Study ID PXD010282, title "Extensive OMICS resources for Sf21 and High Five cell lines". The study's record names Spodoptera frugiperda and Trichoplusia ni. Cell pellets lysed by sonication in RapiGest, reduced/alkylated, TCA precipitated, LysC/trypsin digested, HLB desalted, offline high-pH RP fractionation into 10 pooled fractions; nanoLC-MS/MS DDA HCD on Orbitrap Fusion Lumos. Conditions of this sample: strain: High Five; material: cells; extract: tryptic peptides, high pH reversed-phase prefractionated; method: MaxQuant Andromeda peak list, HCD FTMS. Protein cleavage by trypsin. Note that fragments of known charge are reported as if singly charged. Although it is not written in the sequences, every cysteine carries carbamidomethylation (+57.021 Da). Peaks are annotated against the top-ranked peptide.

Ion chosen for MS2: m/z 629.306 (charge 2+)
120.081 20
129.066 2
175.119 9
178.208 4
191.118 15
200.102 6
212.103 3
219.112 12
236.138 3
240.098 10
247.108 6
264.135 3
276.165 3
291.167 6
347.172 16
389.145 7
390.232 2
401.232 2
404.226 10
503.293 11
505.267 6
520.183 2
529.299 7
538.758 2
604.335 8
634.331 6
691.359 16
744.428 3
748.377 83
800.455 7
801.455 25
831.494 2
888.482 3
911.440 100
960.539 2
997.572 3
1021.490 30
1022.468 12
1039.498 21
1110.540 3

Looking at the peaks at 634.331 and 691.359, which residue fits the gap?
Measured gap 57.028 versus residue mass 57.021: a match to glycine (G).

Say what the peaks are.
{"175.119": "y1", "276.165": "y2", "404.226": "y3", "503.293": "y4", "634.331": "y5", "691.359": "y6", "748.377": "y7", "911.440": "y8", "1039.498": "y9", "1110.540": "y10", "219.112": "b2", "347.172": "b3", "1021.490": "y9-18", "1022.468": "y9-17", "191.118": "a2", "200.102": "internal-AQ", "120.081": "immonium F"}

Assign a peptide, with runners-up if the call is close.
FAQYGGMVQTR [firm, 99%]